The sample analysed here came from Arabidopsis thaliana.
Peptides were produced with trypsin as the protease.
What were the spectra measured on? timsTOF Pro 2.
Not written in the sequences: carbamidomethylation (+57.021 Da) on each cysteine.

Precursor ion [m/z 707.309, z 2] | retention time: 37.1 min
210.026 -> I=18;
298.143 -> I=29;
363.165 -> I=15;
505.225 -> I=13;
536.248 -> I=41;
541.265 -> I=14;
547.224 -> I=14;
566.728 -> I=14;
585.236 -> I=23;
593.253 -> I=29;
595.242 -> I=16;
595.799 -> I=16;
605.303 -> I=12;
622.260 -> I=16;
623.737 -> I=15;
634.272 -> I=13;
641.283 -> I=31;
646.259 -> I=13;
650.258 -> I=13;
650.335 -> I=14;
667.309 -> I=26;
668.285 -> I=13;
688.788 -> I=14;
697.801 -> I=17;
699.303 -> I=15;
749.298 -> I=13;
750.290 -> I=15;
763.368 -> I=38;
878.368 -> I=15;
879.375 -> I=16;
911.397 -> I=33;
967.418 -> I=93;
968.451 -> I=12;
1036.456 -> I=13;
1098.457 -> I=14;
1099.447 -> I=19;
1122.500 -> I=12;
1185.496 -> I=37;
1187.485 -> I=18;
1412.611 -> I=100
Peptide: N(deam)LSMGM(ox)NLGNMSK (prob. 0.75); anything else (prob. 0.25)
Neutral mass: 1412.603 Da
Fragment assignments: 298.143 b3-H2O, 536.248 y5, 593.253 y11²⁺, 641.283 y12-NH3²⁺, 763.368 y7, 878.368 b8, 879.375 b8+i, 967.418 y9, 1098.457 y10, 1185.496 y11